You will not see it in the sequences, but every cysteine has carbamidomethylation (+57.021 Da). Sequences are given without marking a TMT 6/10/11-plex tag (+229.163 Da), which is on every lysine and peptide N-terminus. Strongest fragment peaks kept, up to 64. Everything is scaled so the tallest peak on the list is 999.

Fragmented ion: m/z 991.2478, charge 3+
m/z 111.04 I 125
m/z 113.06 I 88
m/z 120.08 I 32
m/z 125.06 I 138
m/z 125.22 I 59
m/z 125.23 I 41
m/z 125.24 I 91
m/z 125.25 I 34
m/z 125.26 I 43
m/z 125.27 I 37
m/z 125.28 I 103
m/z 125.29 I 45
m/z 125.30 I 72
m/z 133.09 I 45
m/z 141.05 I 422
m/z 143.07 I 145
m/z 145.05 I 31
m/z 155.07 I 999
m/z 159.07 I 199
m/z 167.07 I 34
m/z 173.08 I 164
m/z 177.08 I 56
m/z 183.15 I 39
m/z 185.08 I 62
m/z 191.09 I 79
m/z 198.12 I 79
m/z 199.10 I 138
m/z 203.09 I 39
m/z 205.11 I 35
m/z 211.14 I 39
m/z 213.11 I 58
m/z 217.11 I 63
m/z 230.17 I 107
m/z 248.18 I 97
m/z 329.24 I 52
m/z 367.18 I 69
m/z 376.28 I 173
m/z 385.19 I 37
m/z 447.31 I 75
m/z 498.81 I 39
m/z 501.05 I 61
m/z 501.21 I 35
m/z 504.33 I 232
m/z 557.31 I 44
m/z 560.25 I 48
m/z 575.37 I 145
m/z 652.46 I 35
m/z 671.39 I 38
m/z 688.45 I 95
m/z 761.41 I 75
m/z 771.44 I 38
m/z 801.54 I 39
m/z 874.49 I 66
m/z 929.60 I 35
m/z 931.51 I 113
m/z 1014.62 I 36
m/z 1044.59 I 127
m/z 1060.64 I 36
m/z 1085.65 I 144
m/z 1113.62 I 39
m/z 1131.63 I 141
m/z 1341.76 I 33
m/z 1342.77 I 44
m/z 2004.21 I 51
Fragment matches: 376.28 -> y1 +K | 447.31 -> y2 +A | 504.33 -> y3 +G | 575.37 -> y4 +A | 688.45 -> y5 +L | 801.54 -> y6 +L | 929.60 -> y7 +Q | 1060.64 -> y8 +M | 761.41 -> b5 | 874.49 -> b6 +L | 931.51 -> b7 +G | 1044.59 -> b8 +I | 1131.63 -> b9 +S | 1341.76 -> b11 +PI | 1113.62 -> b9-H2O | 230.17 -> whole tag | 1342.77 -> b11 iso1
Candidates, best first:
- GTLMELGISPIVTSGLIMQLLAGAK, probability 0.99
Chemical formula: C128[13C]8H237N29[15N]2O37S2
Mass error: -1.7 ppm
Bonds covered: 14 of 24
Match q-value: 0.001
Neutral mass: 2970.722 Da

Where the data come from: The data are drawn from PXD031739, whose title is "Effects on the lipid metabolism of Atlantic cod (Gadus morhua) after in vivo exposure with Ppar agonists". Taxon: Gadus morhua. Sample conditions: material: liver. Proteins were proteolysed with trypsin. Run on Q Exactive, fragmented with HCD.